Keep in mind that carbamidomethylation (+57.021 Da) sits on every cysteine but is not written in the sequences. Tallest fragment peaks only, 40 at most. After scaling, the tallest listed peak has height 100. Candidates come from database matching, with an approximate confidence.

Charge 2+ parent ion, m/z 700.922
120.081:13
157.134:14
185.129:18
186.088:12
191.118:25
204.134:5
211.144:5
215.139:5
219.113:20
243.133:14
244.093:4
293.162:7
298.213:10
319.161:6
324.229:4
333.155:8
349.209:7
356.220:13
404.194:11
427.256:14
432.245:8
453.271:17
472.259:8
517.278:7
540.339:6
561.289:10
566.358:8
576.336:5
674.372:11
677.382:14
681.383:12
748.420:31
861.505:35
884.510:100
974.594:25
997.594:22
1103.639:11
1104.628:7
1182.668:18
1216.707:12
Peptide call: AILELLATNITTK [0.99]
PTMs: none
Molecular formula: C63H113N15O20
Calculated monoisotopic mass: 1399.8286 Da
Matched intensity: 37%
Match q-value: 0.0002
Protein match: Uncharacterized protein LOC113504100 isoform X1 (LOC113504100, A0A7E5WPC8)
Taxon: Trichoplusia ni
Neutral mass: 1399.829 Da
Identified fragments: 861.505 is y8 | 748.420 is y7 | 974.594 is y9 | 185.129 is b2 | 157.134 is a2 | 677.382 is y6 | 427.256 is b4 | 356.220 is internal-ILE | 1216.707 is y11 | 1103.639 is y10 | 298.213 is b3 | 349.209 is y3 | 540.339 is b5 | 576.336 is y5

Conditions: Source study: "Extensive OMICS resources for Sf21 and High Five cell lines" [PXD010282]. The study's record names Spodoptera frugiperda and Trichoplusia ni. Conditions of this sample: strain: High Five; material: cells; extract: tryptic peptides, high pH reversed-phase prefractionated; method: MaxQuant Andromeda peak list, HCD FTMS. Enzyme used for proteolysis: trypsin. Charge deconvolution was applied to those fragments whose charge was readable.